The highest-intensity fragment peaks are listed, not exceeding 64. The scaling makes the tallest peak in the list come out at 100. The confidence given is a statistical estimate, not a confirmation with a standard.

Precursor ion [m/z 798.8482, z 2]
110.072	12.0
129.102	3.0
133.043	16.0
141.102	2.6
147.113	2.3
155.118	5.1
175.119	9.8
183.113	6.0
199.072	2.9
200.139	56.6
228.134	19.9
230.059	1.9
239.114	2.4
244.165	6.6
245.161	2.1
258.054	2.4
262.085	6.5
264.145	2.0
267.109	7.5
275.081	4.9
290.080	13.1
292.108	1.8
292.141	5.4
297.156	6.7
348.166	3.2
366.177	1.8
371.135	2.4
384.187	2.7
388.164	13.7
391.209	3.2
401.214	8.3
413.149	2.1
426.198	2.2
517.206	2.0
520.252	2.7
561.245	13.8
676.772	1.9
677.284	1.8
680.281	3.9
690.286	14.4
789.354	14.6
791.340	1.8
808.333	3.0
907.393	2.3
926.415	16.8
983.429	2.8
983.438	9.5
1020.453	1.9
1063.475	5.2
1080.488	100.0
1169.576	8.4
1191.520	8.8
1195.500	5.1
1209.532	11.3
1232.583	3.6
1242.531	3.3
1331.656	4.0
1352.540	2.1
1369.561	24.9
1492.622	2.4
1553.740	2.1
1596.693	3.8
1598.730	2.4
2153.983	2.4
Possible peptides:
* NIC[Carbamidomethyl]EPGHVEC[Carbamidomethyl]PER (secure, 99%)
Mods: carbamidomethylation on C3 and carbamidomethylation on C10 | Elemental formula: C64H101N21O23S2 | Theoretical neutral mass: 1595.6821 Da | Error: -0.1 ppm | Cleavages seen: 10 of 12 | Stretches of unproven order: N1-I2, P11-E12
Fragment annotation: 110.07 (H immonium), 133.04 (C(cam) immonium), 175.12 (y(1)), 200.14 (a(2)), 228.13 (b(2)), 262.09 (internal C[Carbamidomethyl]E-CO), 290.08 (internal C[Carbamidomethyl]E), 292.14 (internal PGH), 348.17 (internal HVE-H2O), 366.18 (internal HVE), 371.14 (b(3)-NH3), 384.19 (y(3)-NH3), 388.16 (b(3)), 391.21 (internal PGHV), 401.21 (y(3)), 517.21 (b(4)), 520.25 (internal PGHVE), 561.25 (y(4)), 676.77 (y(11)-NH3²⁺), 680.28 (internal PGHVEC[Carbamidomethyl]), 690.29 (y(5)), 789.35 (y(6)), 808.33 (b(7)), 926.42 (y(7)), 983.44 (y(8)), 1080.49 (y(9)), 1191.52 (y(10)-H2O), 1209.53 (y(10)), 1352.54 (y(11)-NH3), 1369.56 (y(11)), 1596.69 (parent)

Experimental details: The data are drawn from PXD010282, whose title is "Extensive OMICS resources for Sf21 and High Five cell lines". Organisms in this study: Spodoptera frugiperda and Trichoplusia ni. Sample details: strain: Sf21; material: cells; extract: tryptic peptides, high pH reversed-phase prefractionated; method: MaxQuant Andromeda peak list, HCD FTMS. The proteins underwent trypsin digestion. Where isotope peaks gave a fragment's charge, it was converted to its singly charged m/z.